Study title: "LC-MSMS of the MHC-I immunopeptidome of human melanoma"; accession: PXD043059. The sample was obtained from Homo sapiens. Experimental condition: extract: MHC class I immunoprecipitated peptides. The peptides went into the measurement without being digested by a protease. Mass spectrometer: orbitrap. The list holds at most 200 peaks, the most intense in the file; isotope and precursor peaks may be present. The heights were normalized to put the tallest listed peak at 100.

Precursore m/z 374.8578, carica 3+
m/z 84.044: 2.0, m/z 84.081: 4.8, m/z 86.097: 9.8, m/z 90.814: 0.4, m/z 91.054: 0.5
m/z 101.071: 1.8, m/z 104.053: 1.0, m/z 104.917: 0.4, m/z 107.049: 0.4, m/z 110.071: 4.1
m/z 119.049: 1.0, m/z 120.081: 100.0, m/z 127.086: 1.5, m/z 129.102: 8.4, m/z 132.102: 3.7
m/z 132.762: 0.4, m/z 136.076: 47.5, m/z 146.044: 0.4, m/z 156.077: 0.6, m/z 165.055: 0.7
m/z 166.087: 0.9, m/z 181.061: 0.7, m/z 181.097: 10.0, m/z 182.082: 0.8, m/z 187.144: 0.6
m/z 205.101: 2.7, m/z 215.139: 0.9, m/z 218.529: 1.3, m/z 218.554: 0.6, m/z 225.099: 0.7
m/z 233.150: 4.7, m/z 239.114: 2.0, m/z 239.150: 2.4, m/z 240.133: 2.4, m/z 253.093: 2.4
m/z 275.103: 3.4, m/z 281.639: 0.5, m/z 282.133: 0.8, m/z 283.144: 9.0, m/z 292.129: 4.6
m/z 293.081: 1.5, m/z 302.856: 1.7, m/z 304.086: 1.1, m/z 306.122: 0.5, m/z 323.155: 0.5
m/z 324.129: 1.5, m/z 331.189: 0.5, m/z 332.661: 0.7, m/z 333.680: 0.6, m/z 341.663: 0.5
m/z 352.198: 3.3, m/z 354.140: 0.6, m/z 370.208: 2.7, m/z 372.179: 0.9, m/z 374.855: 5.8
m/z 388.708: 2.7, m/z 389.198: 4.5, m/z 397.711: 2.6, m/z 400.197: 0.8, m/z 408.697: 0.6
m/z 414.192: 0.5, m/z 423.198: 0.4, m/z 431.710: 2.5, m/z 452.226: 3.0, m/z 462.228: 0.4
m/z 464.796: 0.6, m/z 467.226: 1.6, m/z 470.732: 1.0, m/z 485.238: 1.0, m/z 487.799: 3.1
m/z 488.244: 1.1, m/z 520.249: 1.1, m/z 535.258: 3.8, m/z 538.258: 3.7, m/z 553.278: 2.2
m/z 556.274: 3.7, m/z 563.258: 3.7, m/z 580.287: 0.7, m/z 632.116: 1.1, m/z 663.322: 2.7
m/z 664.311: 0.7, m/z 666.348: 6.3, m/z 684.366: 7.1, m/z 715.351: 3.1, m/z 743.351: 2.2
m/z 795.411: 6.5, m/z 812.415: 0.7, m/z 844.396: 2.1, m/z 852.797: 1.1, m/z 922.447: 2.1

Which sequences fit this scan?
  FYQKADHTL (prob. 0.99)

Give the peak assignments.
mz,ion
84.04,imm. Q-17
84.08,imm. K-17
86.10,imm. L/I
101.07,imm. Q
110.07,imm. H
120.08,imm. F
132.10,y1
136.08,imm. Y
215.14,y2-18
225.10,int(DH-28)
233.15,y2
239.11,int(HT)
253.09,int(DH)
283.14,a2
292.13,int(YQ)
324.13,int(ADH)
333.68,y6-18(2+)
352.20,y3-18
354.14,int(DHT)
370.21,y3
374.86,precursor(3+)
397.71,y7-18(2+)
452.23,int(KADH)
467.23,y4-18
485.24,y4
488.24,y8(2+)
538.26,y5-18
556.27,y5
666.35,y6-18
684.37,y6
812.42,y7

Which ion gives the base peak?
m/z 120.081 is identified as imm. F, representing the immonium ion of phenylalanine.

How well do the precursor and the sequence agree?
Compared with the calculated m/z (374.8575), the error amounts to +0.9 ppm.